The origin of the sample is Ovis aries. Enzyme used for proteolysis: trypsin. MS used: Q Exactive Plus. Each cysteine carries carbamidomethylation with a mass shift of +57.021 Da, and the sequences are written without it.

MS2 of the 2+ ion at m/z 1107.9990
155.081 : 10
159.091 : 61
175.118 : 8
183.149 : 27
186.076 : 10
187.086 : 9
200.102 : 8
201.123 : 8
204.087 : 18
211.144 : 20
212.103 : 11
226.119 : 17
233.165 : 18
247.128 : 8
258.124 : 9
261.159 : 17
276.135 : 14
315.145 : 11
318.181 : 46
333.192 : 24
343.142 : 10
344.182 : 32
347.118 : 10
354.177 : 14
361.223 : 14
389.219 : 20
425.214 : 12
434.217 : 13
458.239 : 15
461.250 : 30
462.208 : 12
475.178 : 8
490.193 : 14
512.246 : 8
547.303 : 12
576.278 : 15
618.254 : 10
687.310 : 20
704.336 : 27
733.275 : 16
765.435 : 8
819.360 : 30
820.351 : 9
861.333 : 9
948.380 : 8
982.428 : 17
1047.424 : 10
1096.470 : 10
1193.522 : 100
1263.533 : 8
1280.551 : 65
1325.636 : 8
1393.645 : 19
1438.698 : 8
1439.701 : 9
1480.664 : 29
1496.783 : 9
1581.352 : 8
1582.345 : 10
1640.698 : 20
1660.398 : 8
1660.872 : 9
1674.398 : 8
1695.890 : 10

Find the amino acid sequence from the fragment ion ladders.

In neutral form, the 2+ precursor at m/z 1107.9990 has a mass of 2213.983 Da.

y series, read from the C-terminus, beginning at water plus a proton (19.018):
y2 333.192: +314.174 = tentatively K + W, order unknown
y? 461.250: +128.058 = tentatively Q, or A + G, order unknown
y? 576.278: +115.028 = D
y? 704.336: +128.058 = Q
y? 819.360: +115.024 = D
y? 982.428: +163.068 = Y
y? 1096.470: +114.042 = N
y? 1193.522: +97.052 = P
y? 1280.551: +87.029 = S
y? 1393.645: +113.094 = L/I
y? 1480.664: +87.019 = S
y? 1640.698: +160.034 = C(+57.02)
End of the y ladder to MH+: 574.29 = a gap that this step does not resolve

b ions, from the N-terminus, starting at a proton (1.007):
b2 261.159: +260.152 = tentatively F + L/I, order unknown
b3 318.181: +57.022 = G
b4 389.219: +71.038 = A

Joining the ladders at b 389.219 and y 1640.698: 186.08 = W

Combined: (260.152 Da)GAWCSLSPNYDQD(128.058 Da)(314.174 Da). These steps give only the mass of each gap. L is written for L/I.

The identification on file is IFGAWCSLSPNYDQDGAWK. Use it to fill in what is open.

260.152 = IF (calculated 260.152)
128.058 = GA (calculated 128.059)
314.174 = WK (calculated 314.174)
Calculated mass 2213.984 Da; observed 2213.983 Da.

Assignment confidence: 99%
Ion assignments: 159.091 imm W | 201.123 int(SL) | 212.103 int(PN) | 233.165 a2 | 258.124 int(AW) | 261.159 b2 | 276.135 int(FGA) | 315.145 int(GAW) | 318.181 b3 | 333.192 y2 | 347.118 int(WC) | 361.223 a4 | 389.219 b4 | 461.250 y4 | 475.178 int(GAWC) | 490.193 int(PNYD) | 576.278 y5 | 618.254 int(PNYDQ) | 687.310 y6-NH3 | 704.336 y6 | 733.275 int(PNYDQD) | 819.360 y7 | 982.428 y8 | 1096.470 y9 | 1193.522 y10 | 1263.533 y11-NH3 | 1280.551 y11 | 1393.645 y12 | 1480.664 y13 | 1640.698 y14